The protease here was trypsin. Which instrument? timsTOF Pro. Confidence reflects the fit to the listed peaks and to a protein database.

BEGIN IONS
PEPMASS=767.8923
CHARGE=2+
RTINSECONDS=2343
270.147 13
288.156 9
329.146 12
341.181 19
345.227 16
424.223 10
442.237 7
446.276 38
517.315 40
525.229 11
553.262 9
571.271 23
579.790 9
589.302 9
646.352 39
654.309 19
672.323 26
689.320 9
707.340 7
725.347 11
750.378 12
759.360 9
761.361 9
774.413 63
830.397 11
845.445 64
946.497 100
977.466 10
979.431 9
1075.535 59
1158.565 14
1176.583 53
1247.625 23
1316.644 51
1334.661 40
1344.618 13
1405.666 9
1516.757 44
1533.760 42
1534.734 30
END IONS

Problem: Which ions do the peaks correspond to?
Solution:
y(3) +LGR 345.227
y(4) +T 446.276
y(5) +A 517.315
y(6) +E 646.352
y(7) +Q 774.413
y(8) +A 845.445
y(9) +T 946.497
y(10) +E 1075.535
y(11) +T 1176.583
y(12) +A 1247.625
y(13) +S 1334.661
b(3) +SIS 288.156
b(8) 761.361
y(11)-H2O 1158.565
y(11)-H2O++ 579.790
y(13)-H2O 1316.644
b(3)-H2O 270.147
b(4)-H2O 341.181
b(5)-H2O 442.237
b(6)-H2O 571.271
b(7)-H2O 672.323
int(AQE) 329.146

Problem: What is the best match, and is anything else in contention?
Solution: SISATETAQEATLGR (very strong, 99%)

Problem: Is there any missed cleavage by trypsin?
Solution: Missed cleavages: none.

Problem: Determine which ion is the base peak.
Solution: You are looking at y(9) at m/z 946.497, which corresponds to the last 9 residues (TAQEATLGR), charge 1+.